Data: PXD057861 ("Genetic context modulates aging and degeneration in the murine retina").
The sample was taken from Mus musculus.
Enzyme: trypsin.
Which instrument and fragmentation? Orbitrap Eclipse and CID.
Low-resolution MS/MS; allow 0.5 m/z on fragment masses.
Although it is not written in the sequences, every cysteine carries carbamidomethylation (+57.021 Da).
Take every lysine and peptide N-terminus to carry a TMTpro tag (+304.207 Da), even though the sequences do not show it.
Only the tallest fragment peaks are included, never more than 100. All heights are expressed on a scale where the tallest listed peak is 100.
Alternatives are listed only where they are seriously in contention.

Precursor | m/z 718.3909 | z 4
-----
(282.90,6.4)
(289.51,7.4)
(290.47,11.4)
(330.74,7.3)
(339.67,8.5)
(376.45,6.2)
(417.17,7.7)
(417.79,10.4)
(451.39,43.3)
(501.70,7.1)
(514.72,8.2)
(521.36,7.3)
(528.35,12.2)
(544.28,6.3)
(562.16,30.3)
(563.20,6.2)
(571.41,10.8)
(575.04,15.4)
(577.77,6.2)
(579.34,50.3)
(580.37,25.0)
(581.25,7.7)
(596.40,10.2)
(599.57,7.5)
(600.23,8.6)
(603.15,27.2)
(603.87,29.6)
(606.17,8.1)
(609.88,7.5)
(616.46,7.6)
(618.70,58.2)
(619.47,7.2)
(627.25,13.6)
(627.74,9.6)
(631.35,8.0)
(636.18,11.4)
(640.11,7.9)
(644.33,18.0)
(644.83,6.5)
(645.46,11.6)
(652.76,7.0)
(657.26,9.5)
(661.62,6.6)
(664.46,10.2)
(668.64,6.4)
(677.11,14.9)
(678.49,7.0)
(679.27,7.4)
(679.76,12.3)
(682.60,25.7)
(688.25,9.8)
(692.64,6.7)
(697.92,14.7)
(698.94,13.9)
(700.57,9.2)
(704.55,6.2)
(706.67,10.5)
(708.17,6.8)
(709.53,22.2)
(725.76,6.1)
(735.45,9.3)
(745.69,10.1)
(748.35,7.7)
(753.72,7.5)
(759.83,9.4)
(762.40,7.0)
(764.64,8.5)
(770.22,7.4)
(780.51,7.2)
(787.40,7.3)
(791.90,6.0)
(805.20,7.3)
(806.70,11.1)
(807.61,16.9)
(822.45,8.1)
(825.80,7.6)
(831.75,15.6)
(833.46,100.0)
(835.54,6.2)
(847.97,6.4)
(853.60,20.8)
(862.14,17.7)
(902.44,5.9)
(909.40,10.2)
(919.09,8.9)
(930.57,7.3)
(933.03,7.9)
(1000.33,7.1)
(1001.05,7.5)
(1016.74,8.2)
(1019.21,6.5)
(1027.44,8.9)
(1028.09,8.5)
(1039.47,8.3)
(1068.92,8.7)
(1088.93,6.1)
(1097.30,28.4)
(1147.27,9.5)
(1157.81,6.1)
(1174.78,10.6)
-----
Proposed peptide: ILSVIGECLDNFGPGCVGVQK (confidence 99%)
Modified residues: only the fixed ones; Chemical formula: C114[13C]14H210N28[15N]4O37S2; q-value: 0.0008; Protein: Poly(A) RNA polymerase, mitochondrial (Mtpap, Q9D0D3); Location: 287-307; Protein's organism: Mus musculus; Measured neutral mass: 2869.534 Da
Peak identities: 833.46 = b12 2+, 618.70 = b3, 579.34 = y2, 451.39 = y1, 1097.30 = b18 2+, 580.37 = y2 13C, 862.14 = b13 2+, 575.04 = y8 2+, 677.11 = y10 2+, 290.47 = y2 2+, 735.45 = y4, 1068.92 = b17 2+ or y17-H2O 2+, 1016.74 = b7, 678.49 = y3, 1019.21 = b16 2+, 847.97 = y13 2+